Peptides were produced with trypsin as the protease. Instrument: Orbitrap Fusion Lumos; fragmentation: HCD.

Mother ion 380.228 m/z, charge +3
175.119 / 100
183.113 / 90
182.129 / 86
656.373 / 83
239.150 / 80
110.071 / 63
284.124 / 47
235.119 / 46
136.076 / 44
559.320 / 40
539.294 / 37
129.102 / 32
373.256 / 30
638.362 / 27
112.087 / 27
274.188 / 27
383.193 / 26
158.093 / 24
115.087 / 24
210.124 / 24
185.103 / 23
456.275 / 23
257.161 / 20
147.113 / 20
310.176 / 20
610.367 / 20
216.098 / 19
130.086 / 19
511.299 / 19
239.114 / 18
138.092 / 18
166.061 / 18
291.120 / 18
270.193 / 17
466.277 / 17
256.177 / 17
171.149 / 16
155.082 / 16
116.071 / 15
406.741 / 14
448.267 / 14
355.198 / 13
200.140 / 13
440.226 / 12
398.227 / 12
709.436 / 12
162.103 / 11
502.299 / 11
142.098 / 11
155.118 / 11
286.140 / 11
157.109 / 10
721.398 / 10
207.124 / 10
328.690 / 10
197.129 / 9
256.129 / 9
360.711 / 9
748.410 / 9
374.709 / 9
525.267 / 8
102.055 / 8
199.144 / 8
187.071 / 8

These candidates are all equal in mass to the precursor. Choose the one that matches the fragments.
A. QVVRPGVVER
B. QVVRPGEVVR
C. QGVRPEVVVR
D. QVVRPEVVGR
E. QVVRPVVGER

B
Per candidate, the matched b and y ions number 7 for A, 9 for B, 3 for C, 7 for D and 6 for E.

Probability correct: 0.99
Annotated peaks: 175.12 (y1); 274.19 (y2); 373.26 (y3); 502.30 (y4); 559.32 (y5); 656.37 (y6); 328.69 (y6^2); 406.74 (y7^2); 456.28 (y8^2); 157.11 (y1-18); 158.09 (y1-17); 256.18 (y2-18); 257.16 (y2-17); 638.36 (y6-18); 398.23 (y7-17^2); 210.12 (b2-18); 310.18 (b3-17); 466.28 (b4-17); 748.41 (b7-18); 374.71 (b7-18^2); 200.14 (a2); 284.12 (PGE internal); 286.14 (GEV internal); 383.19 (PGEV internal); 440.23 (RPGE internal); 102.06 (immonium E); 112.09 (immonium R-17)